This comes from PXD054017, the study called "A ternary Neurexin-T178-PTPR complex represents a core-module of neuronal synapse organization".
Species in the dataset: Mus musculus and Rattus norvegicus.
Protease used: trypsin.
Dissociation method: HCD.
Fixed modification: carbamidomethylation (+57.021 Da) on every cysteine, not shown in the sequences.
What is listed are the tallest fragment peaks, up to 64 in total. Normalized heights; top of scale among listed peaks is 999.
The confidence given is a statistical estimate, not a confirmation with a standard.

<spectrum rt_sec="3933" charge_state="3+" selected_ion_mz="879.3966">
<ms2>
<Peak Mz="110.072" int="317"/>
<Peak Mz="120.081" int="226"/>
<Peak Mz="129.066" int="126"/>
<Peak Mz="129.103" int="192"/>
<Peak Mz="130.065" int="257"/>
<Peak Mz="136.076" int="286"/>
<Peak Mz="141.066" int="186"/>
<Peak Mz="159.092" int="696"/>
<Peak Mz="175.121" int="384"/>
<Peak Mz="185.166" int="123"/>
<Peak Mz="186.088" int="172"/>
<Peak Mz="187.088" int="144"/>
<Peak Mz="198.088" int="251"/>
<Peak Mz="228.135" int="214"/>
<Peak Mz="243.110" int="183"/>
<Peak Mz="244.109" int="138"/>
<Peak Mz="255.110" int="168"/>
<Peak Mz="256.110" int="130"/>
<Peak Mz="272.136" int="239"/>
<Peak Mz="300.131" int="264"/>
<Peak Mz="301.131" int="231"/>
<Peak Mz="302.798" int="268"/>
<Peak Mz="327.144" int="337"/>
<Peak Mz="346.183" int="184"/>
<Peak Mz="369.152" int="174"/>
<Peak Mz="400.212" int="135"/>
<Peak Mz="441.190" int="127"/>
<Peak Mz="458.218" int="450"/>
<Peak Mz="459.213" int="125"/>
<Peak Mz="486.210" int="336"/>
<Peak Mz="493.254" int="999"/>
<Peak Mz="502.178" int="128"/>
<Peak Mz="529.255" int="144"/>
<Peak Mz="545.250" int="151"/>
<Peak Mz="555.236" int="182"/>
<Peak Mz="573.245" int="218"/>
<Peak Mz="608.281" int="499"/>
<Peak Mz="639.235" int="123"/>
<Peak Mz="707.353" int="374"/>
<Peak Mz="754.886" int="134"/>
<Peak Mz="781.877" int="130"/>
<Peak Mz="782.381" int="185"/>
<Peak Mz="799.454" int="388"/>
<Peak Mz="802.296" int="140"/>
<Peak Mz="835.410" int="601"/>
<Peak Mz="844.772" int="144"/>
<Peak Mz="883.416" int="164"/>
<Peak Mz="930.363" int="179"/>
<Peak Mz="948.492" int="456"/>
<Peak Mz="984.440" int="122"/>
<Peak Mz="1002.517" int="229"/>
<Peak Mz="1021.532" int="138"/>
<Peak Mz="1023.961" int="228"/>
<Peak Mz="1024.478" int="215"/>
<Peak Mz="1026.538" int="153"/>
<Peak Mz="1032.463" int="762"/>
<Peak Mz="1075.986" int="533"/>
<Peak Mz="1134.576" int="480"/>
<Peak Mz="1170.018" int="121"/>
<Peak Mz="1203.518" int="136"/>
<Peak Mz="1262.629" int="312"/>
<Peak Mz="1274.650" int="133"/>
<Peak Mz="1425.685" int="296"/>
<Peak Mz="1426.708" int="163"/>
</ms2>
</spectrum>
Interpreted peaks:
  110.072 imm(H)
  120.081 imm(F)
  129.066 int(GA)
  136.076 imm(Y)
  159.092 imm(W)
  175.121 y1
  186.088 b3
  228.135 int(QV)
  243.110 b4
  244.109 int(GW)
  272.136 y2-17
  300.131 b5
  301.131 int(HY)
  346.183 y3
  458.218 a6
  486.210 b6
  493.254 y4
  502.178 int(PSDSD)
  545.250 a7
  555.236 b7-18
  573.245 b7
  608.281 y5
  639.235 int(PSDSDH)
  707.353 y6
  781.877 y12^2
  782.381 y12^2 M+1
  835.410 y7
  948.492 y8
  1023.961 y17-17^2
  1032.463 y17^2
  1075.986 y18^2
  1134.576 y9
  1262.629 y10
  1425.685 y11
Candidate sequences:
1. GGAGGWSPSDSDHYQWLQVDFGNR - 0.99
PTMs: none
Calculated monoisotopic mass: 2635.1476 Da
Mass error: +7.7 ppm
Cleavages seen: 16 of 23
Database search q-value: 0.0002
Precursor neutral mass: 2635.168 Da
Order taken from the database: G1-A3, P8-D12, G22-N23